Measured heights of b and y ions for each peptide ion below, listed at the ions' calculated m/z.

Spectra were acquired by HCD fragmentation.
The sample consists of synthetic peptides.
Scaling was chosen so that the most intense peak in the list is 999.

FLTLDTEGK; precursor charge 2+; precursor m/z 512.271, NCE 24
763.383, 999 "y7+"; 261.160, 529 "b2+"; 662.336, 160 "y6+"; 549.251, 140 "y5+"; 362.207, 100 "b3+"
876.467, 70 "y8+"; 204.134, 60 "y2+"; 382.195, 50 "y7++"; 434.225, 50 "y4+"; 438.737, 30 "y8++"
333.177, 10 "y3+"

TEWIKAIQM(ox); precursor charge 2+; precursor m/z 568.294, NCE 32
905.491, 999 "y7+"; 231.098, 989 "b2+"; 606.328, 918 "y5+"; 166.053, 826 "y1+"; 719.412, 652 "y6+"
417.177, 449 "b3+"; 294.112, 326 "y2+"; 729.393, 245 "b6+"; 842.477, 214 "b7+"; 478.233, 112 "y4+"
530.261, 112 "b4+"; 407.196, 82 "y3+"; 970.536, 71 "b8+"; 453.249, 51 "y7++"; 658.356, 41 "b5+"
1034.534, 20 "y8+"

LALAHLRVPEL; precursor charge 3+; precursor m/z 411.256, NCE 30
432.259, 999 "y7++"; 559.838, 699 "y10++"; 467.777, 669 "y8++"; 185.128, 629 "b2+"; 726.451, 599 "y6+"
132.102, 509 "y1+"; 934.547, 420 "y8+"; 358.197, 380 "y3+"; 863.510, 350 "y7+"; 613.367, 340 "y5+"
524.319, 310 "y9++"; 388.250, 200 "b7++"; 550.832, 170 "b10++"; 506.309, 110 "b5+"; 437.785, 70 "b8++"
298.213, 50 "b3+"; 457.266, 50 "y4+"

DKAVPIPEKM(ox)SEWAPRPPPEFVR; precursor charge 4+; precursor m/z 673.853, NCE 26
760.393, 999 "y19+++"; 690.347, 666 "y17+++"; 817.095, 458 "y21+++"; 414.235, 333 "b4+"; 793.416, 250 "y20+++"
244.129, 166 "b2+"; 1035.017, 166 "y17++"; 315.166, 125 "b3+"; 676.367, 125 "y11++"; 624.372, 83 "b6+"
784.404, 83 "y13++"; 857.922, 83 "y14++"; 614.982, 42 "y15+++"

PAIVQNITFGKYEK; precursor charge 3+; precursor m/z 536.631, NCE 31
872.451, 999 "y7+"; 623.351, 659 "b6+"; 771.404, 579 "y6+"; 624.335, 569 "y5+"; 169.097, 519 "b2+"
282.181, 340 "b3+"; 509.308, 330 "b5+"; 381.250, 290 "b4+"; 439.219, 220 "y3+"; 663.856, 200 "y11++"
720.398, 170 "y12++"; 755.917, 150 "y13++"; 1099.578, 150 "y9+"; 147.113, 130 "y1+"; 436.729, 130 "y7++"
614.322, 110 "y10++"; 386.205, 100 "y6++"; 985.535, 100 "y8+"; 736.435, 80 "b7+"; 567.314, 60 "y4+"
276.155, 50 "y2+"; 1227.637, 50 "y10+"; 550.293, 40 "y9++"; 493.271, 30 "y8++"; 837.483, 20 "b8+"
1326.705, 20 "y11+"

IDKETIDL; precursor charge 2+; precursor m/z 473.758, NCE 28
132.102, 999 "y1+"; 247.129, 949 "y2+"; 833.425, 769 "y7+"; 587.304, 639 "b5+"; 815.415, 599 "b7+"
229.118, 380 "b2+"; 718.398, 340 "y6+"; 700.388, 310 "b6+"; 408.211, 180 "b7++"; 486.256, 150 "b4+"
357.213, 50 "b3+"

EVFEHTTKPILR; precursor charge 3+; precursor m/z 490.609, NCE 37
498.340, 999 "y4+"; 828.530, 400 "y7+"; 175.119, 340 "y1+"; 727.482, 300 "y6+"; 483.298, 230 "y8++"
401.287, 220 "y3+"; 249.674, 190 "y4++"; 288.203, 160 "y2+"; 621.354, 140 "y10++"; 626.435, 130 "y5+"
965.589, 70 "y8+"; 229.118, 50 "b2+"; 547.819, 50 "y9++"; 414.769, 40 "y7++"; 313.721, 20 "y5++"
670.888, 20 "y11++"; 1094.632, 20 "y9+"; 642.288, 10 "b5+"

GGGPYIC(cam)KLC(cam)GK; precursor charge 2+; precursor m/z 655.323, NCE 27
765.375, 999 "y6+"; 569.791, 959 "y9++"; 598.302, 859 "y10++"; 878.459, 470 "y7+"; 364.165, 420 "y3+"
204.134, 320 "y2+"; 432.188, 270 "b5+"; 545.272, 250 "b6+"; 946.482, 210 "b9+"; 477.249, 200 "y4+"
626.812, 200 "y11++"; 1106.512, 190 "b10+"; 1041.522, 170 "y8+"; 605.344, 160 "y5+"; 147.113, 110 "y1+"
269.124, 90 "b4+"; 1163.534, 70 "b11+"; 705.302, 60 "b7+"; 1138.575, 60 "y9+"; 833.397, 50 "b8+"
172.072, 40 "b3+"; 521.265, 30 "y8++"; 553.760, 20 "b10++"; 1195.596, 20 "y10+"; 115.050, 10 "b2+"

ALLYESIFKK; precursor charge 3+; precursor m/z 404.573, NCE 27
751.435, 999 "y6+"; 514.295, 859 "y8++"; 457.753, 669 "y7++"; 622.392, 569 "y5+"; 914.498, 569 "y7+"
185.128, 519 "b2+"; 422.276, 270 "y3+"; 147.113, 140 "y1+"; 275.208, 140 "y2+"; 570.837, 90 "y9++"
535.360, 80 "y4+"; 298.213, 50 "b3+"; 376.221, 40 "y6++"; 311.700, 20 "y5++"; 1027.582, 20 "y8+"